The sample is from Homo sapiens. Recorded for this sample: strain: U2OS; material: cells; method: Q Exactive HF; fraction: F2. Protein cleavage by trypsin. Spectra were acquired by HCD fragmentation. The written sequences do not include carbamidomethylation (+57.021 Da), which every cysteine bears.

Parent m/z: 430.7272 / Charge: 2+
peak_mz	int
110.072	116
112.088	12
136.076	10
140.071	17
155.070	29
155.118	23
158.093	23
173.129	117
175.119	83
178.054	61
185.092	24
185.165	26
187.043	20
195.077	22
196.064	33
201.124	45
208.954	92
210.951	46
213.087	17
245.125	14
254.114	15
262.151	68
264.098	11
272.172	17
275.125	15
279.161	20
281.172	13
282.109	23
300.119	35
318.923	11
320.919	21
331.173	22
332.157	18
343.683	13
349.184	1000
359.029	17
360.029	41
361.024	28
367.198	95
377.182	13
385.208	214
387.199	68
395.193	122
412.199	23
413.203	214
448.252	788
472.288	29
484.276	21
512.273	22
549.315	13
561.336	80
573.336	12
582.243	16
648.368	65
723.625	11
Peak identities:
* 175.119 = y1 +R
* 262.151 = y2 +S
* 349.184 = y3 +S
* 448.252 = y4 +V
* 561.336 = y5 +L
* 281.172 = y5^2
* 648.368 = y6 +S
* 213.087 = b2 +(pyro)-QT
* 300.119 = b3 +S
* 413.203 = b4 +L
* 512.273 = b5 +V
* 158.093 = y1-NH3
* 245.125 = y2-NH3
* 331.173 = y3-H2O
* 332.157 = y3-NH3
* 195.077 = b2-H2O
* 282.109 = b3-H2O
* 395.193 = b4-H2O
* 185.092 = a2
* 385.208 = a4
* 484.276 = a5
* 173.129 = int(SL-CO)
* 201.124 = int(SL)
* 112.088 = imm(R-NH3)
Ranked matches:
#1 (pyro)-QTSLVSSR - 99%
Modifications: cyclisation to pyroglutamate on the N-terminus | Formula: C35H61N11O14 | Precursor mass error: -0.1 ppm | Intensity explained: 76% | Neutral mass: 859.440 Da